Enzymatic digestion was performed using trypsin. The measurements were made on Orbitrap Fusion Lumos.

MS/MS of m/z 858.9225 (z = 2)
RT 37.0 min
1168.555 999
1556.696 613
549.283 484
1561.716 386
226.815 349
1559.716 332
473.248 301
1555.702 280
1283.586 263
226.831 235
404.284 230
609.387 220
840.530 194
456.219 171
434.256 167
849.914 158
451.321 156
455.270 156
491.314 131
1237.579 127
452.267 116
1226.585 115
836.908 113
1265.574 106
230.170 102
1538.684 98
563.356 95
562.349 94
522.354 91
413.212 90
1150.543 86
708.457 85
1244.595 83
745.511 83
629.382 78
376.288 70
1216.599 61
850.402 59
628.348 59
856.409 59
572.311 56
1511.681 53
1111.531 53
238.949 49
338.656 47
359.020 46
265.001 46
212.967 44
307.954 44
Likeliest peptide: [+304.2071]-EN[+0.9840]GSYSTTVPNSR
Confidence in the match: secure, 99%
Modifications: a TMTpro tag on the N-terminus and deamidation on N2
Chemical formula: C65[13C]7H114N18[15N]2O28
Error: +1.0 ppm
Matched intensity: 40%
Bond coverage: 6 of 12
Measured neutral mass: 1715.830 Da
Stretches of unproven order: S4-Y5, S6-T8, P10-R13
Fragment matches: y4 (473.248); y5 (572.311); y10 (1111.531); y11 (1168.555); y12 (1283.586); b1 (434.256); b2 (549.283); b5 (856.409); b9 (1244.595); y4-NH3 (456.219); y11-H2O (1150.543); y12-H2O (1265.574); b9-H2O (1226.585); a9 (1216.599); precursor-H2O++ (849.914); precursor-NH3++ (850.402)